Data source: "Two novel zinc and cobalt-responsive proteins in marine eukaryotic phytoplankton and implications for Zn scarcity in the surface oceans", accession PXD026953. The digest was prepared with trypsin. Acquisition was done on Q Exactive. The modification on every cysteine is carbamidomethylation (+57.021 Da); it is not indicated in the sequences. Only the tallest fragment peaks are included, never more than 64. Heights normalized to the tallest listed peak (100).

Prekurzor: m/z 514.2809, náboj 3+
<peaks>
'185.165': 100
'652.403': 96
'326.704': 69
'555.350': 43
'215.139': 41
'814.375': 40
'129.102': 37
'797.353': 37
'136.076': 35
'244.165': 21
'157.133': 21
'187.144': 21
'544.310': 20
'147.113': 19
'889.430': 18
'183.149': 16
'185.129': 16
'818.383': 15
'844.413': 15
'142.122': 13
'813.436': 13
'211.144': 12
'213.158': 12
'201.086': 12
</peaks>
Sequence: LTGKDDTSAPPLTPK - highly likely
PTMs: none; Monoisotopic mass: 1539.8144 Da; Precursor mass error: +4.2 ppm; Intensity explained: 55%; Backbone bonds with an ion: 6 of 14; Source protein: Uncharacterized protein (THAPSDRAFT_25840, B8CG97); Location: 18-32; Measured neutral mass: 1539.821 Da; Stretches of unproven order: L1-T2, G3-S8, P11-T13
Fragment assignments:
y1-H2O	129.10
y1	147.11
int. PL-CO	183.15
a2	187.14
int. PL	211.14
b2	215.14
y2	244.17
y6 2+	326.70
y5	555.35
y6	652.40
b8	818.38
b9	889.43